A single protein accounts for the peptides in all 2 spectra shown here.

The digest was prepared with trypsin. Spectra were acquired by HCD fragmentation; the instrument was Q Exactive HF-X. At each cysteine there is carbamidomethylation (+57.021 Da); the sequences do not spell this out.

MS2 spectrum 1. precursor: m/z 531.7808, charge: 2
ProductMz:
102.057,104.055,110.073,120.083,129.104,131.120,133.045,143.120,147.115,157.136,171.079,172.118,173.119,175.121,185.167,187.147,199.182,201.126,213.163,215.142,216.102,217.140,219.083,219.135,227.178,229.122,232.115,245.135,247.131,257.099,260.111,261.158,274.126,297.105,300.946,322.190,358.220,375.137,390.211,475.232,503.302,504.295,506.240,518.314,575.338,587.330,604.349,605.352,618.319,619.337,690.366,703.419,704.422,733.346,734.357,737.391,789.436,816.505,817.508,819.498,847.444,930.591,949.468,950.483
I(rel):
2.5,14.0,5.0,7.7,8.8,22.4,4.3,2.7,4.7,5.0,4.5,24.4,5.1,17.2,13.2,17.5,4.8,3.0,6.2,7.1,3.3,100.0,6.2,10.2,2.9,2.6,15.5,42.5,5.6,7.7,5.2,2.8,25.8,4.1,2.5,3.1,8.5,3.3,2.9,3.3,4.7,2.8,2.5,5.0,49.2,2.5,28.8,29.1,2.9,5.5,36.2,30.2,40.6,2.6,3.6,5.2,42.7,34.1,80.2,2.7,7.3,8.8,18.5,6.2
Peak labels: 120.083: F immonium | 133.045: C(cam) immonium | 175.121: y1 | 274.126: b2 | 322.190: y2 | 375.137: internal CVD | 518.314: y4 | 575.338: y5 | 690.366: y6 | 789.436: y7 | 949.468: y8
Matches: {"ICVDGPVFR": "99%"}
Likely interfering peptide: MIIVTNTIR, charge 2, m/z 530.82; its peaks: 245.135: b2 | 358.220: b3 | 503.302: y4 | 604.349: y5 | 703.419: y6 | 816.505: y7

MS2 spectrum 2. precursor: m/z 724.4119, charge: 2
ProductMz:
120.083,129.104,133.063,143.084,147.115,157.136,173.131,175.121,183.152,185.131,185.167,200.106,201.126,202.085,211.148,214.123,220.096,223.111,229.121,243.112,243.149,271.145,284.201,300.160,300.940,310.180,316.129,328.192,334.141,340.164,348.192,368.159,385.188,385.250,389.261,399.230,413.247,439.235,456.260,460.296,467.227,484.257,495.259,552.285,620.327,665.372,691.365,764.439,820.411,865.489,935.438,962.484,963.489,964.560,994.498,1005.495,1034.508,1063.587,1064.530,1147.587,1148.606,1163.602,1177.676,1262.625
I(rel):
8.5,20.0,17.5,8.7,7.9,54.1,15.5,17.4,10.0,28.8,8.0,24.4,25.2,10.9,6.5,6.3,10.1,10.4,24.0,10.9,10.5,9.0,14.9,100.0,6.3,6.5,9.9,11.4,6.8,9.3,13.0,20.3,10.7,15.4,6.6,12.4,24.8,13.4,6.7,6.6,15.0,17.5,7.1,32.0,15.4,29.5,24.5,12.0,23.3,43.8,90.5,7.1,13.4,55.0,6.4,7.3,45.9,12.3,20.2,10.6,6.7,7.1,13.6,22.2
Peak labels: 120.083: F immonium | 129.104: y1-H2O | 143.084: b2 | 147.115: y1 | 200.106: b3 | 243.112: internal GAN | 243.149: a4 | 271.145: b4 | 348.192: y3 | 368.159: b5-NH3 | 385.188: b5 | 456.260: a6 | 467.227: b6-NH3 | 484.257: b6 | 495.259: y4 | 552.285: y5 | 665.372: y6 | 764.439: y7 | 865.489: y8 | 964.560: y9 | 1177.676: y11
Matches: {"AAGANVVTVLGFNSK": "99%"}
Likely interfering peptide: AIDLVDEACATIR, charge 2, m/z 723.87; its peaks: 175.121: y1 | 185.131: b2 | 300.160: b3 | 413.247: b4 | 460.296: y4 | 620.327: y5 | 691.365: y6 | 820.411: y7 | 935.438: y8 | 1034.508: y9 | 1147.587: y10 | 1262.625: y11

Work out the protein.
Dihydroorotate dehydrogenase B (NAD(+)), electron transfer subunit (pyrK, A0A2X0RHK3, Brochothrix thermosphacta).

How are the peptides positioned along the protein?
AAGANVVTVLGFNSK (129-143), ICVDGPVFR (240-248).

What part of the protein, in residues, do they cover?
9% of the protein: 24 of 254 residues.